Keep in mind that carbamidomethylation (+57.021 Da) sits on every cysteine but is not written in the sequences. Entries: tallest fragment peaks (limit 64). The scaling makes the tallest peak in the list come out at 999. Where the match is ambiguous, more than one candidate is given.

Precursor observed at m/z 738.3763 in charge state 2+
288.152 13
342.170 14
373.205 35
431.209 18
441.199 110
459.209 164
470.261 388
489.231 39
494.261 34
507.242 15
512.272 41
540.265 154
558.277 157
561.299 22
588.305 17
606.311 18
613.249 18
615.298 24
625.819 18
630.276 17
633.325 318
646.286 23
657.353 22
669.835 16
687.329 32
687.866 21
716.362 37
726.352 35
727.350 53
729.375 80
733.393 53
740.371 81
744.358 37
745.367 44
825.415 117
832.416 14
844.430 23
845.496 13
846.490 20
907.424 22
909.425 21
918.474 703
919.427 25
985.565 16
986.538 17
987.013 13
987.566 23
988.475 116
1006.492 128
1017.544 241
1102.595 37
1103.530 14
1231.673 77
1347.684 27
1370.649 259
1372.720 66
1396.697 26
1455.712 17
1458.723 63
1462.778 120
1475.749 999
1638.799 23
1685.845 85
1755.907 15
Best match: EDK(hib)VWVYPPEK 90%
Molecular formula: C70H102N14O21
Calculated monoisotopic mass: 1474.7344 Da
Precursor error: +2.5 ppm
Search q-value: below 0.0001
Precursor neutral mass: 1474.738 Da
Peaks accounted for: 373.205 y3, 470.261 y4, 633.325 y5, 918.474 y7, 1017.544 y8, 1231.673 y9, 459.209 b3, 558.277 b4, 744.358 b5, 1006.492 b7, 441.199 b3-H2O, 540.265 b4-H2O, 726.352 b5-H2O, 825.415 b6-H2O, 988.475 b7-H2O, 716.362 a5, 729.375 prec-H2O(2+), 1475.749 prec

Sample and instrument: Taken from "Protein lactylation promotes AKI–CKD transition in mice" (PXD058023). Biological source: Mus musculus. Experimental condition: material: kidney. Enzyme used for proteolysis: trypsin. The spectra were recorded on timsTOF Pro. Charge deconvolution was applied to those fragments whose charge was readable.